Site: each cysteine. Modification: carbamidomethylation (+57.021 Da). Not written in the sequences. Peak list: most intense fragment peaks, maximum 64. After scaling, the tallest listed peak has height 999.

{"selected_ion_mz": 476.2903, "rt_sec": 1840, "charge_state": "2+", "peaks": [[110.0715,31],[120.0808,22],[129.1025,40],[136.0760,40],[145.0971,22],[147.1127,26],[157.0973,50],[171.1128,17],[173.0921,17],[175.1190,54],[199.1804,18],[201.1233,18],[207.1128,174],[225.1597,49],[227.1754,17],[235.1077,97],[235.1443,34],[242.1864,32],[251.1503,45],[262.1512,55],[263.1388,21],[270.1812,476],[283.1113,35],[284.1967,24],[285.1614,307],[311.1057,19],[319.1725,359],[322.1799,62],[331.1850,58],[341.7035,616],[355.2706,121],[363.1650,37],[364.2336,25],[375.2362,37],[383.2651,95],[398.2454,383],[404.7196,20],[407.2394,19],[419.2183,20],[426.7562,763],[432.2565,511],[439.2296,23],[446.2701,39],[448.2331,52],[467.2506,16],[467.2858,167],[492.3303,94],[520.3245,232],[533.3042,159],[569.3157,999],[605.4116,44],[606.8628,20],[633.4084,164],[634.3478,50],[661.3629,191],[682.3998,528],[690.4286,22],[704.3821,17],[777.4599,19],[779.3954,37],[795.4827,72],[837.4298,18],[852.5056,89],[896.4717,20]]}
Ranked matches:
1. VGILHLGSR (prob. 99%)
Elemental formula: C42H74N14O11 | Error: -0.1 ppm | Observed mass: 950.566 Da | Residues the ladder does not order: none
Ions assigned: y1 = 175.1190; y2 = 262.1512; y3 = 319.1725; y4 = 432.2565; y5 = 569.3157; y5 2+ = 285.1614; y6 = 682.3998; y6 2+ = 341.7035; y7 = 795.4827; y7 2+ = 398.2454; y8 = 852.5056; y8 2+ = 426.7562; b2 = 157.0973; b3 = 270.1812; b4 = 383.2651; b5 = 520.3245; b6 = 633.4084; b7 = 690.4286; b8 = 777.4599; a2 = 129.1025; a3 = 242.1864; a4 = 355.2706; a5 = 492.3303; a6 = 605.4116; precursor-H2O 2+ = 467.2858; GI internal = 171.1128; IL-CO internal = 199.1804; IL internal = 227.1754; LH internal = 251.1503; GIL internal = 284.1967; ILH internal = 364.2336; imm(H) = 110.0715

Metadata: Conditions of this sample: run type: standard. Fragmented by HCD. The peptides are synthetic standards.